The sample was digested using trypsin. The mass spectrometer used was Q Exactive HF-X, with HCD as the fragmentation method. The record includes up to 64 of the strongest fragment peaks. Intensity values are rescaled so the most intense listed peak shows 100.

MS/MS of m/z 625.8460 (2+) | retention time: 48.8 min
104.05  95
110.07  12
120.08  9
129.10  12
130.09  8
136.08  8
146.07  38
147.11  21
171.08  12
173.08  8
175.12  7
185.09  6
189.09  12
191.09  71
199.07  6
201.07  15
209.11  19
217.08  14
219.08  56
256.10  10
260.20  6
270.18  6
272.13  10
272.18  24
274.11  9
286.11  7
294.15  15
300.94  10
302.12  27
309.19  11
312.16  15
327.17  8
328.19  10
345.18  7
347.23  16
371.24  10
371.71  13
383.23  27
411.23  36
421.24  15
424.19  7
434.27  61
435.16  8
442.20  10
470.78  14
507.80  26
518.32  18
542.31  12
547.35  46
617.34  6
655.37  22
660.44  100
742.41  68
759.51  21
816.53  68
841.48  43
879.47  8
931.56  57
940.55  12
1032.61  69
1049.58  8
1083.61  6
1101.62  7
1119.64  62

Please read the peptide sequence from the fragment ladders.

Precursor m/z = 625.8460, charge = 2+, neutral mass = 1249.677 Da.

With water plus a proton (19.018) as the starting point, the y ladder from the C-terminus reads:
y1 147.11: +128.09 = K
y2 260.20: +113.09 = L/I
y3 347.23: +87.03 = S
y4 434.27: +87.04 = S
y5 547.35: +113.08 = L/I
y6 660.44: +113.09 = L/I
y7 759.51: +99.07 = V
y8 816.53: +57.02 = G
y9 931.56: +115.03 = D
y10 1032.61: +101.05 = T
y11 1119.64: +87.03 = S
Difference between MH+ and the last y ion: 131.04 = M

Here is the b series, read from the N-terminus and starting from a proton (1.007):
b2 219.08: +218.07 = a mass that would fit A + M(+15.99), or M + S
b4 435.16: +216.08 = a mass that would fit C + L/I, or D + T, or E + S

The peptide that matches is MSTDGVLISSIK, with a calculated mass of 1249.659 Da. Caveat: nothing in these steps tells L from I.

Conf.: near certain
Ion assignments:
y6 660.44
imm(M) 104.05
a2 191.09
y10 1032.61
y8 816.53
y11 1119.64
y4 434.27
y9 931.56
b2 219.08
y5 547.35
b3-H2O 302.12
y10-H2O(2+) 507.80
y7 759.51
y1 147.11
y3 347.23
b2-H2O 201.07
internal TD 217.08
internal ST-H2O 171.08
y1-H2O 129.10
internal ST 189.09
internal TDG-H2O 256.10
internal DGV 272.13
internal TDG 274.11
y1-NH3 130.09
b4 435.16
y11-H2O 1101.62
y2 260.20
internal TD-H2O 199.07
internal GVL 270.18